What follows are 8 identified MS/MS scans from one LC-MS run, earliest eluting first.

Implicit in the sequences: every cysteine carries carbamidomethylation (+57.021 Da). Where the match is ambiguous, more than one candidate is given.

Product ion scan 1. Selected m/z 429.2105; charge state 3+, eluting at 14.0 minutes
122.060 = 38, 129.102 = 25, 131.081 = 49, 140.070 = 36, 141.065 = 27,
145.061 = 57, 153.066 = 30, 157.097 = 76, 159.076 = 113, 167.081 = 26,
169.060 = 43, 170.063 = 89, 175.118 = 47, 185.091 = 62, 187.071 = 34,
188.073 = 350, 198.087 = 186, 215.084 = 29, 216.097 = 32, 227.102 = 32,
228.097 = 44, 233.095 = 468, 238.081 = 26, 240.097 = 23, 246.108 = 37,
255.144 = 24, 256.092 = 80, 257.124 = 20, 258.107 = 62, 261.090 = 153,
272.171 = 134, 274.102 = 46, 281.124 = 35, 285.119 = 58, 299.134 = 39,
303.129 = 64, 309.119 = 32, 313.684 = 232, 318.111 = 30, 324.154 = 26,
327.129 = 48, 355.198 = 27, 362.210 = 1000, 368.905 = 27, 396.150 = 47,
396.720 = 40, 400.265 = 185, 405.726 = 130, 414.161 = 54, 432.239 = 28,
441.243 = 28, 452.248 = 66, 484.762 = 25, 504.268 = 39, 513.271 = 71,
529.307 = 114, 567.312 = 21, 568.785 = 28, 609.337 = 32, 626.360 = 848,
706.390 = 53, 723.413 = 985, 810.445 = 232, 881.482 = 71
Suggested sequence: MEGSASPPEKPR, secure
Peak identities: 362.210 (y6^2); 723.413 (y6); 626.360 (y5); 233.095 (a2); 810.445 (y7); 313.684 (y5^2); 198.087 (GSA-H2O internal); 400.265 (y3); 261.090 (b2); 272.171 (y2); 405.726 (y7^2); 529.307 (y4); 159.076 (SA internal); 256.092 (EGS-H2O internal); 157.097 (SP-CO internal); 881.482 (y8); 513.271 (y10^2); 452.248 (PPEK internal); 303.129 (GSAS internal); 185.091 (SP internal); 145.061 (GS internal); 706.390 (y6-NH3); 131.081 (SA-CO internal); 175.118 (y1); 274.102 (EGS internal); 228.097 (SAS-H2O internal); 169.060 (EG-H2O internal); 396.720 (y7-H2O^2); 504.268 (y10-H2O^2); 246.108 (SAS internal); 187.071 (EG internal); 609.337 (y5-NH3); 227.102 (PE internal); 216.097 (GSA internal); 318.111 (b3); 432.239 (y8-H2O^2); 568.785 (y11-H2O^2); 441.243 (y8^2); 141.065 (SA-H2O internal); 355.198 (PEK internal); 324.154 (PPE internal); 167.081 (SP-H2O internal); 484.762 (y9^2); 255.144 (y2-NH3)

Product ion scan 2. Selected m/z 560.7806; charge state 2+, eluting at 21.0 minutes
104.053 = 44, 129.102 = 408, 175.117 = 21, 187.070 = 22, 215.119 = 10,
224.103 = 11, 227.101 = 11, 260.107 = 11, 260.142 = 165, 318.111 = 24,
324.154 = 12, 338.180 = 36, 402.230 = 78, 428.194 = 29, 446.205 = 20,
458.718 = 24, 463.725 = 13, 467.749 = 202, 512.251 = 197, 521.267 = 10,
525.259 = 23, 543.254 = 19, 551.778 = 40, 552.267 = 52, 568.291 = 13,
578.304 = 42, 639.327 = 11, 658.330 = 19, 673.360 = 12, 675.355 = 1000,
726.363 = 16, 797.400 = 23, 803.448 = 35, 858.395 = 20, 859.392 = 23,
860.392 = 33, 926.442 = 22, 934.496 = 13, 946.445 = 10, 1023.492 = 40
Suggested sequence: ADMKPGAFQR, secure
Peak identities: 675.355 (y6); 467.749 (y8^2); 260.142 (MK internal); 402.230 (y7^2); 552.267 (parent-NH3^2); 104.053 (imm. M); 578.304 (y5); 551.778 (parent-H2O^2); 338.180 (y6^2); 803.448 (y7); 428.194 (b4-H2O); 318.111 (b3); 525.259 (y9^2); 187.070 (b2); 175.117 (y1); 446.205 (b4); 658.330 (y6-NH3); 543.254 (b5); 934.496 (y8); 946.445 (b9)

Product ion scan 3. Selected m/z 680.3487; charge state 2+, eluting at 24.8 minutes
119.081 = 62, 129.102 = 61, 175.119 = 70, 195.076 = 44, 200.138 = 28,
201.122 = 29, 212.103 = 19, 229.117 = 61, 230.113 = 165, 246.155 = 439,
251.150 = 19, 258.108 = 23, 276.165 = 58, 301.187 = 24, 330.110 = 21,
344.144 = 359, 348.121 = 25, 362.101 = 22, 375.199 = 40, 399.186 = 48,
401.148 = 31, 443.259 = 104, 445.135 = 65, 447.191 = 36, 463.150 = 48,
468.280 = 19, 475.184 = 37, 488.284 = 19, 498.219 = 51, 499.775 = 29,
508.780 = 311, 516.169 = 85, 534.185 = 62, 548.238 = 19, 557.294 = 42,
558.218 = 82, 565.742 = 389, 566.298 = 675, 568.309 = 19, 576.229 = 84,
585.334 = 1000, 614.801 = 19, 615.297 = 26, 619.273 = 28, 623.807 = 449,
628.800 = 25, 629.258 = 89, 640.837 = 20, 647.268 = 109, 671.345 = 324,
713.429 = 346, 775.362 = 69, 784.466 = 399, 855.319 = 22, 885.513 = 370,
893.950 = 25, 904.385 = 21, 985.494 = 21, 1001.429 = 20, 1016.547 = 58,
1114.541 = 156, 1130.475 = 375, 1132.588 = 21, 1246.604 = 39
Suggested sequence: IDDMTAKPIEAR, secure
Peak identities: 585.334 (y5); 566.298 (y10^2); 623.807 (y11^2); 246.155 (y2); 784.466 (y7); 885.513 (y8); 344.144 (b3); 713.429 (y6); 671.345 (parent-H2O^2); 508.780 (y9^2); 1114.541 (b10); 647.268 (b6); 443.259 (y8^2); 629.258 (b6-H2O); 576.229 (b5); 558.218 (b5-H2O); 175.119 (y1); 775.362 (b7); 229.117 (b2); 1016.547 (y9); 463.150 (DDMT internal); 557.294 (y10-H2O^2); 375.199 (y3); 1246.604 (y11); 475.184 (b4); 447.191 (a4); 499.775 (y9-H2O^2); 201.122 (a2); 200.138 (AK internal); 619.273 (a6); 615.297 (y11-NH3^2); 348.121 (DMT internal); 301.187 (TAK internal); 362.101 (DDM internal); 985.494 (b9); 330.110 (DMT-H2O internal); 568.309 (y5-NH3); 488.284 (y4); 548.238 (a5); 468.280 (KPIE internal); 614.801 (y11-H2O^2)

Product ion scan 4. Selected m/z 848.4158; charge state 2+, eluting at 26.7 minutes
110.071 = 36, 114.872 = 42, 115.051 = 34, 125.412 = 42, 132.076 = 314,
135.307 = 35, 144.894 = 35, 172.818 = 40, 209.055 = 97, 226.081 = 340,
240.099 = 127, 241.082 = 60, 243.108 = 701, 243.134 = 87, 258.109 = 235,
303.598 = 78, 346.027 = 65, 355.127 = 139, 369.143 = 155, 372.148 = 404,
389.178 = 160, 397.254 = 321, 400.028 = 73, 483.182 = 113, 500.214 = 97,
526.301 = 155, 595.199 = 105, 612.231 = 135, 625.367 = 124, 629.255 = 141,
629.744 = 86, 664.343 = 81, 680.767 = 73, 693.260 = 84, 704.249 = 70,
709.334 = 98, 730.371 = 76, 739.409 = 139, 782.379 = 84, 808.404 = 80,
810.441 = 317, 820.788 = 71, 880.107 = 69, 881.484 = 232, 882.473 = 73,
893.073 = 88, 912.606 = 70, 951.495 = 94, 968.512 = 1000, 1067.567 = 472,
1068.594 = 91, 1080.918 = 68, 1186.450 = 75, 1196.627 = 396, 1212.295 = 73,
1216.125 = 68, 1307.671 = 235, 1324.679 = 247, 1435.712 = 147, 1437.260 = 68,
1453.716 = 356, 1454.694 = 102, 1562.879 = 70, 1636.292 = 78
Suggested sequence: NQEQEVSAANVEHLK, secure
Peak identities: 968.512 (y9); 243.108 (b2); 1067.567 (y10); 372.148 (b3); 1196.627 (y11); 1453.716 (y13); 226.081 (b2-NH3); 397.254 (y3); 810.441 (y7); 1324.679 (y12); 1307.671 (y12-NH3); 258.109 (QE internal); 881.484 (y8); 526.301 (y4); 1435.712 (y13-H2O); 629.255 (b5); 739.409 (y6); 355.127 (b3-NH3); 612.231 (b5-NH3); 240.099 (QE-H2O internal); 625.367 (y5); 483.182 (b4-NH3); 500.214 (b4); 951.495 (y9-NH3); 782.379 (y14-H2O^2); 110.071 (imm. H)

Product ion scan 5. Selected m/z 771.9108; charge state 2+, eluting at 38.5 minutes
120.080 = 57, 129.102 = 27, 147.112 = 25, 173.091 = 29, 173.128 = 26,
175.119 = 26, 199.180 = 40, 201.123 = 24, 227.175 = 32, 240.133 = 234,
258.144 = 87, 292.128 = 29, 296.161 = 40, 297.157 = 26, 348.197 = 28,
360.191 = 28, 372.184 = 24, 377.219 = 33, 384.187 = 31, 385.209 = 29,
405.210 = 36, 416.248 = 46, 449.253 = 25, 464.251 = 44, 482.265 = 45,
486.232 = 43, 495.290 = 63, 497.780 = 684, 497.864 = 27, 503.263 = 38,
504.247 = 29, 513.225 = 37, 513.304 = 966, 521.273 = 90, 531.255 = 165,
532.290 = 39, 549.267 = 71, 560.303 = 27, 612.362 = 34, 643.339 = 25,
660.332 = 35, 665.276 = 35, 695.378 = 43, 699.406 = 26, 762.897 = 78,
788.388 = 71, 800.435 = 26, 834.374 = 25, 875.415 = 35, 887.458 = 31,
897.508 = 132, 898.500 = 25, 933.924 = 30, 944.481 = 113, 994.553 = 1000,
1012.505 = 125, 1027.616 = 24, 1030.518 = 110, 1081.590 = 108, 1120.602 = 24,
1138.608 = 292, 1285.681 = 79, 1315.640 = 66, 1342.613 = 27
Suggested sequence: GSLFGSPPTSVPPATK, secure
Peak identities: 994.553 (y10); 513.304 (y5); 497.780 (y10^2); 1138.608 (y12); 240.133 (b3-H2O); 531.255 (b6-H2O); 897.508 (y9); 1012.505 (b11-H2O); 1030.518 (b11); 1081.590 (y11); 521.273 (a6); 258.144 (b3); 1285.681 (y13); 762.897 (parent-H2O^2); 549.267 (b6); 495.290 (y5-H2O); 120.080 (imm. F); 416.248 (y4); 296.161 (PPT internal); 532.290 (y11-H2O^2); 405.210 (b4); 612.362 (y6); 377.219 (a4); 173.091 (AT internal); 385.209 (PTSV internal); 292.128 (FGS internal); 129.102 (y1-H2O); 173.128 (SL-CO internal); 800.435 (y8); 699.406 (y7); 643.339 (y13^2); 147.112 (y1); 449.253 (y9^2); 1120.602 (y12-H2O); 201.123 (SL internal)

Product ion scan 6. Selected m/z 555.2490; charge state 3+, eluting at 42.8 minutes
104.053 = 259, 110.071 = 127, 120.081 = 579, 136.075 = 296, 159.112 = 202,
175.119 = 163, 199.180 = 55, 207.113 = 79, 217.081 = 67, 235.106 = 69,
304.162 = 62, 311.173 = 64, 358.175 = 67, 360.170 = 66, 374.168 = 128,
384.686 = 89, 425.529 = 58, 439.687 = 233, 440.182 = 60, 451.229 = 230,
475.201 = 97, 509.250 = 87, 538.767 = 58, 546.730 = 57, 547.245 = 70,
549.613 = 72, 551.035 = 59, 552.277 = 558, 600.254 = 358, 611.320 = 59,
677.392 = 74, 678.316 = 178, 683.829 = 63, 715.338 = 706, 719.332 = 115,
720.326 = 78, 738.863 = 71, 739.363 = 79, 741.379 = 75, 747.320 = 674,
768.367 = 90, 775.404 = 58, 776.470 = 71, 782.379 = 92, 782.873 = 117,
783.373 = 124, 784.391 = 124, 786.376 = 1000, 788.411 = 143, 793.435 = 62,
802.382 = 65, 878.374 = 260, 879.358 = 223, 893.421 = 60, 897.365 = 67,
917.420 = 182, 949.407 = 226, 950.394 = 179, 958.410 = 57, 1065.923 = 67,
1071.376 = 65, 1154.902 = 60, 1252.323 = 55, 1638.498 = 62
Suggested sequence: RPDACFMAYTFER, secure
Peak identities: 786.376 (y6); 715.338 (y5); 747.320 (b6); 120.081 (imm. F); 552.277 (y4); 600.254 (b5); 136.075 (imm. Y); 878.374 (b7); 104.053 (imm. M); 439.687 (b7^2); 451.229 (y3); 949.407 (b8); 917.420 (y7); 175.119 (y1); 374.168 (b6^2); 719.332 (a6); 475.201 (b8^2); 768.367 (y6-H2O); 384.686 (y6-H2O^2); 207.113 (AY-CO internal); 235.106 (AY internal); 358.175 (y5^2); 304.162 (y2)

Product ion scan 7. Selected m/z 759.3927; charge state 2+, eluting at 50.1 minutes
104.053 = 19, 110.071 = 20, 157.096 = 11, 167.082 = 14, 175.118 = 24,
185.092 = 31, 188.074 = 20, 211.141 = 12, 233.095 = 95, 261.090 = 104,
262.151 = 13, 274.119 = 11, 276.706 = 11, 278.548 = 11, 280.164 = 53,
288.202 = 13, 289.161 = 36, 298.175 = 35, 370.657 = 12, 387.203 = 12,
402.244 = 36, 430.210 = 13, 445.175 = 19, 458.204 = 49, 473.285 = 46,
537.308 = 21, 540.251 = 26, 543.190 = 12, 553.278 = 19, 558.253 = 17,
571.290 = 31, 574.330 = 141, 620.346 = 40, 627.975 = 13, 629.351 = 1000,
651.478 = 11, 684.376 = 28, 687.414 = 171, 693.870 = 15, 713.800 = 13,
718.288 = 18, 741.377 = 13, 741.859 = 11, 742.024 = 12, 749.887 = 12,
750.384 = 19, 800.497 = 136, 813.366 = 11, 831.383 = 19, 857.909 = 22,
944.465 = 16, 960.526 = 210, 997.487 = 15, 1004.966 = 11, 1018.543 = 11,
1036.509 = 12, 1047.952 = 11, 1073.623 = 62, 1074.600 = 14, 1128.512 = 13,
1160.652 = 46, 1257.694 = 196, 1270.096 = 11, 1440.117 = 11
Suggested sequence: MEPSLCLITALNR, secure
Peak identities: 629.351 (y11^2); 960.526 (y8); 1257.694 (y11); 687.414 (y6); 574.330 (y5); 800.497 (y7); 261.090 (b2); 233.095 (a2); 280.164 (PSL-H2O internal); 458.204 (PSLC internal); 473.285 (y4); 1160.652 (y10); 620.346 (y11-H2O^2); 289.161 (y2); 402.244 (y3); 298.175 (PSL internal); 185.092 (PS internal); 571.290 (PSLCL internal); 684.376 (PSLCLI internal); 540.251 (b5-H2O); 175.118 (y1); 537.308 (y9^2); 445.175 (b4); 104.053 (imm. M); 750.384 (parent-H2O^2); 718.288 (b6); 558.253 (b5); 944.465 (b8); 693.870 (y12^2); 167.082 (PS-H2O internal); 387.203 (LCL internal); 157.096 (PS-CO internal); 813.366 (b7-H2O); 274.119 (LC internal)

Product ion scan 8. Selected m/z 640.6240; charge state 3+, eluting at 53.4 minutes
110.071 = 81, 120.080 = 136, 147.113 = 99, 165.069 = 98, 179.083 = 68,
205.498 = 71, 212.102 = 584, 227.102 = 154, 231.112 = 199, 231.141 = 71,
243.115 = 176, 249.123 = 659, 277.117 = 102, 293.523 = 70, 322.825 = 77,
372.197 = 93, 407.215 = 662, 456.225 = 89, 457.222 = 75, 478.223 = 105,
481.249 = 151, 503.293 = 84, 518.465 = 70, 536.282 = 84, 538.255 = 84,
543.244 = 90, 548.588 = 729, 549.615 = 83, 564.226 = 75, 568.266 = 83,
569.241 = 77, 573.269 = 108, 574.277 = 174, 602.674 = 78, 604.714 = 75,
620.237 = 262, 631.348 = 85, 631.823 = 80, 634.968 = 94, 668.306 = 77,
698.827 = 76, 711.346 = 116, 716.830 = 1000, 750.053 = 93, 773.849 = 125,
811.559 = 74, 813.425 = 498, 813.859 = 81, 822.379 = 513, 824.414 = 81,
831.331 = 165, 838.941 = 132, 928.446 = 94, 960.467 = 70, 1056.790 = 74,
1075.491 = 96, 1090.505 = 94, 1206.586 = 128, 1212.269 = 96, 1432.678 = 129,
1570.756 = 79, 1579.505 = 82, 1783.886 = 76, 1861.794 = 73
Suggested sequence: EFPNPEMFDPGHFLDK, secure
Peak identities: 716.830 (y12^2); 548.588 (y14^3); 407.215 (y7^2); 249.123 (a2); 212.102 (PN internal); 822.379 (y14^2); 813.425 (y7); 620.237 (PEMFD internal); 227.102 (PE internal); 120.080 (imm. F); 1432.678 (y12); 773.849 (y13^2); 277.117 (b2); 147.113 (y1); 928.446 (y8); 456.225 (FPNP internal); 538.255 (y9^2); 110.071 (imm. H); 813.859 (y14-NH3^2); 668.306 (y11^2); 569.241 (PNPEM internal)

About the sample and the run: Conditions of this sample: run type: standard. The fragmentation method was HCD. No biological sample was used; the peptides were synthesised.